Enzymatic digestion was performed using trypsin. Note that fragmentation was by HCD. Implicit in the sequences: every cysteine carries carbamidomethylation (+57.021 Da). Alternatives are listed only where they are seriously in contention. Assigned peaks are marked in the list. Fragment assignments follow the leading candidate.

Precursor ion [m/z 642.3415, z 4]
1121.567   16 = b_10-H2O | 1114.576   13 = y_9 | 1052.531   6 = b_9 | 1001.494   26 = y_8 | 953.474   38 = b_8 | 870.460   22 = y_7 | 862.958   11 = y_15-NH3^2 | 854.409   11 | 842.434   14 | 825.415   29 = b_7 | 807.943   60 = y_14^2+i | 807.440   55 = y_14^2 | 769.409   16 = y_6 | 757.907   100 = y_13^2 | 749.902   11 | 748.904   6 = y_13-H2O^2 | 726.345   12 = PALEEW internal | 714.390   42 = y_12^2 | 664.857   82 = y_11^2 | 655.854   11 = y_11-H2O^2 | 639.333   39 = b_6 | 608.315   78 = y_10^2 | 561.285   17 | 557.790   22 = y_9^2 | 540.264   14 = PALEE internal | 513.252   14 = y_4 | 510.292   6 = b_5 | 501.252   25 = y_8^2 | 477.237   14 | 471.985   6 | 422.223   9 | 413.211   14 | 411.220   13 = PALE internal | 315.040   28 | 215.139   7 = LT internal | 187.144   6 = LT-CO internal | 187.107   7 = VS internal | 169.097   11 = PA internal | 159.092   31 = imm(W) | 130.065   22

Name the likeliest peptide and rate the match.
VPALEEWQVSVLTLMTKQHNSR
Confidence in the match: 90%
Competing matches: PVALEEWQVSVLTLMTKQHNSR (5%)
The peaks leave doubt about the order of one residue pair.

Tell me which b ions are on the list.
b5, b6, b7, b8 and b9.

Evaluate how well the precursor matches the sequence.
theoretical_mz=642.3416; error=-0.2 ppm.

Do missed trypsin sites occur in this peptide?
Yes, 1: after K17.